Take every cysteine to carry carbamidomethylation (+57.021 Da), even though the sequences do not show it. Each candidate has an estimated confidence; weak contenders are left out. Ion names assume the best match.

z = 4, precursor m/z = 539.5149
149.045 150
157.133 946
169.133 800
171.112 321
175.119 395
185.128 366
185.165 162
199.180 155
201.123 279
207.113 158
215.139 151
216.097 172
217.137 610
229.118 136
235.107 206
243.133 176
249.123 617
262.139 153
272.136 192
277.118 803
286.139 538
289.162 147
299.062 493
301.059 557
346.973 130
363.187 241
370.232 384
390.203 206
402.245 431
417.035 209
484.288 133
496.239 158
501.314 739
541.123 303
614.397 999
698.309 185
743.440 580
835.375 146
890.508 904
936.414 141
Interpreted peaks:
y2 +DK 262.139
y3 +T 363.187
y6 +GFM 698.309
y7 +H 835.375
y8 +T 936.414
a2 217.137
Shortlist:
  IMGLDLPDGGHLTHGFMTDK | 0.90
Modifications: none
Chemical formula: C94H147N25O29S2
Error: +3.1 ppm
Cleavages seen: 5 of 19
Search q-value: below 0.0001
Organism: Homo sapiens
Neutral mass: 2154.030 Da

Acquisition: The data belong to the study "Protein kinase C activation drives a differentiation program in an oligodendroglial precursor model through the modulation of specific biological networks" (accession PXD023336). Biological source: Homo sapiens. Experimental condition: strain: MO3.13 oligodendroglial cell line; material: cells; treatment: untreated control; medium: DMEM high glucose with 10% FBS. Digest: trypsin. How were the spectra acquired? On Q Exactive, using HCD.